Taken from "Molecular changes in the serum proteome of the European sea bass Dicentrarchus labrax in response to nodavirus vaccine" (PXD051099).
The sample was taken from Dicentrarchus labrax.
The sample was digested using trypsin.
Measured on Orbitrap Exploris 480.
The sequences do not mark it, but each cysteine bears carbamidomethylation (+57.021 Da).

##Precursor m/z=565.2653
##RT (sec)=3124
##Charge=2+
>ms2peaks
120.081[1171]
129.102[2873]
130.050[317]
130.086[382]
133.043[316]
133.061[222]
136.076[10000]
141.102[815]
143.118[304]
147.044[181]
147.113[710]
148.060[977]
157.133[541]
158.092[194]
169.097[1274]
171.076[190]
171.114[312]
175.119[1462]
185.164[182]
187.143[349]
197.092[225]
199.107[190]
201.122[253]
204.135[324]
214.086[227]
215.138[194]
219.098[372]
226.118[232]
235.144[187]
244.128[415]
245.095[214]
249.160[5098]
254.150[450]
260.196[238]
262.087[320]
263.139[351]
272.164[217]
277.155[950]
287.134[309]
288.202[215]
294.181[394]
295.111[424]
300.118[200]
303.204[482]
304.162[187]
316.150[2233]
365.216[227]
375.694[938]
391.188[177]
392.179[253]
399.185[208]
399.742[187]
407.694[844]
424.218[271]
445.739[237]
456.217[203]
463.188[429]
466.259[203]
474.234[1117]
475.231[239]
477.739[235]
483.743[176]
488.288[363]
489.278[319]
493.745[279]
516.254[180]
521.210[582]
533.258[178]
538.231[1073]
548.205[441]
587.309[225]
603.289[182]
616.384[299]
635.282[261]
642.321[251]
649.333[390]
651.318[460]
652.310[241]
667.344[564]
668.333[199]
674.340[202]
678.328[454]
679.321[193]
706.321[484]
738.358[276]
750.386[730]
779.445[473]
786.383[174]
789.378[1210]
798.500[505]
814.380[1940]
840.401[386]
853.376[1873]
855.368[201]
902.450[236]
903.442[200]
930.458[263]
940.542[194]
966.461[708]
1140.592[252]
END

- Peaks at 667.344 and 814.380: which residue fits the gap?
  That is a gap of 147.036, so it matches methionine (M) with oxidation (residue mass 147.035).

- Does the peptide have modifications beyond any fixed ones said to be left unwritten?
  Yes, namely oxidation on M6.

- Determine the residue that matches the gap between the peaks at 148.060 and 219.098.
  With a residue mass of 71.037, alanine (A) matches the gap of 71.038.

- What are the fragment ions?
  y1 (148.060), y2 (219.098), y3 (316.150), y4 (463.188), y7 (853.376), y8 (966.461), b2 (277.155), b3 (392.179), b5 (667.344), b6 (814.380), b6²⁺ (407.694), b7²⁺ (456.217), y1-H2O (130.050), y7-CH4SO (789.378), b5-H2O (649.333), b6-CH4SO (750.386), b6-NH3²⁺ (399.185), a2 (249.160), a6 (786.383), internal-PA-CO (141.102), internal-PA (169.097), internal-DK (244.128), internal-M[Oxidation]P (245.095), internal-FM[Oxidation] (295.111), internal-DKFM[Oxidation] (538.231), F immonium (120.081), Y immonium (136.076)

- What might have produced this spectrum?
  YLDKFM[Oxidation]PAE (high, 99%)

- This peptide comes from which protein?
  Apolipoprotein A-II (apoa2, A0A8C4DAE6), residues 135 to 143.

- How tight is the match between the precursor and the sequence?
  Error -0.1 ppm vs. calculated m/z 565.2654.

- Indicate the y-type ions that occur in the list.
  y1, y2, y3, y4, y7 and y8.

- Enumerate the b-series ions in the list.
  b2, b3, b5, b6 and b7.